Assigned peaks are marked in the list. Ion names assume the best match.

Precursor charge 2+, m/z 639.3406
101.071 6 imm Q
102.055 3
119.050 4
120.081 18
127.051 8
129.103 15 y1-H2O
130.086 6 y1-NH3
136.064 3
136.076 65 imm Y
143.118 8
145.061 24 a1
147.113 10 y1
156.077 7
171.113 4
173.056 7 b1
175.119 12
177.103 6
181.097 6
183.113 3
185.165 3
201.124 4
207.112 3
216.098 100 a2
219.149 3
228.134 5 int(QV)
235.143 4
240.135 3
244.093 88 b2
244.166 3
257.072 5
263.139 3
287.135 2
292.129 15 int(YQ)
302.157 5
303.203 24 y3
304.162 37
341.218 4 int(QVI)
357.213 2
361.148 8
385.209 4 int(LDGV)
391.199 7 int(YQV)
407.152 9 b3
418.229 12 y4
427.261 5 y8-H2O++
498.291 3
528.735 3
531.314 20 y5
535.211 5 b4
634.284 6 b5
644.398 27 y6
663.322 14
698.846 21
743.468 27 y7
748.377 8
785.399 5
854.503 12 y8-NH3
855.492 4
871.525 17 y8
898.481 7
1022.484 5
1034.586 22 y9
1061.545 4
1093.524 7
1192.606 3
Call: [+57.0215]-DAYQVILDGVK
Match confidence: favoured
Not ruled out: D[+57.0215]AYQVILDGVK (outside chance)
From protein: Apoptosis inhibitor 5 (API5, Q9BZZ5) | Residues: 26-36 | Organism: Homo sapiens

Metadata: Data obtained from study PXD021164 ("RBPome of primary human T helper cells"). The sample comes from Homo sapiens. Sample details: material: CD4+ T helper cells (TH0 culture); treatment: UV crosslinking; extract: oligo-dT RNA interactome capture eluate, RNase treated. Cleavage enzyme: trypsin. Fragmentation was carried out by HCD, with Q Exactive HF as the instrument.